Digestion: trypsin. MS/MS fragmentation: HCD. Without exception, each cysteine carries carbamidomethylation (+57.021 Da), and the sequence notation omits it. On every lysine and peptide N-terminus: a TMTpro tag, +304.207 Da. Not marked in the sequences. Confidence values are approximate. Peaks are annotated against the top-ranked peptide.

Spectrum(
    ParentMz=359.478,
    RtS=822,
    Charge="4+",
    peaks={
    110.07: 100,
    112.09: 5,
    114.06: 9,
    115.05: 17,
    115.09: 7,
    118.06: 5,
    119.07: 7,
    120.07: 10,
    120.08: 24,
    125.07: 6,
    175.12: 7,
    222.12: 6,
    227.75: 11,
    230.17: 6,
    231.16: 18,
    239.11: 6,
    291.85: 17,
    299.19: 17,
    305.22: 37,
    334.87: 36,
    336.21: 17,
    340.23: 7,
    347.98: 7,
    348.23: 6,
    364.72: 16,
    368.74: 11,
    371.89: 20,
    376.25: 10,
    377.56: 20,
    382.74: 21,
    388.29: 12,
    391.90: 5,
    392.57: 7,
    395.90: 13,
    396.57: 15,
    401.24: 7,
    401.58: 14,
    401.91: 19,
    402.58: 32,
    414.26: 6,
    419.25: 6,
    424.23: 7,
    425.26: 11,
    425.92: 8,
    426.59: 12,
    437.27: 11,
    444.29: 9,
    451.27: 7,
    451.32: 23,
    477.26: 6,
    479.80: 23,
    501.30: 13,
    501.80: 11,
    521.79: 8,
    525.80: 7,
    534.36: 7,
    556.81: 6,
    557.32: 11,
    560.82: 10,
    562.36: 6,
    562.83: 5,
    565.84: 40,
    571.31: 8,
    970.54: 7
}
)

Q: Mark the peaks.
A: 451.32 = y(1) +K; 534.36 = y(2) +T[Dehydrated]; 336.21 = y(3) 2+ +H; 364.72 = y(4) 2+ +G; 414.26 = y(5) 2+ +V; 231.16 = b(1) 2+ +R; 382.74 = b(4) 2+ +FVG; 451.27 = b(5) 2+ +H; 110.07 = Imm-H; 112.09 = Imm-R-NH3; 120.08 = Imm-F; 305.22 = tag ion

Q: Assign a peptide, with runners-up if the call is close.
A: {"RFVGHT[Dehydrated]K": "90%"}

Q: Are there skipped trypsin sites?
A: The missed-cleavage count is 1, with no cut after R1.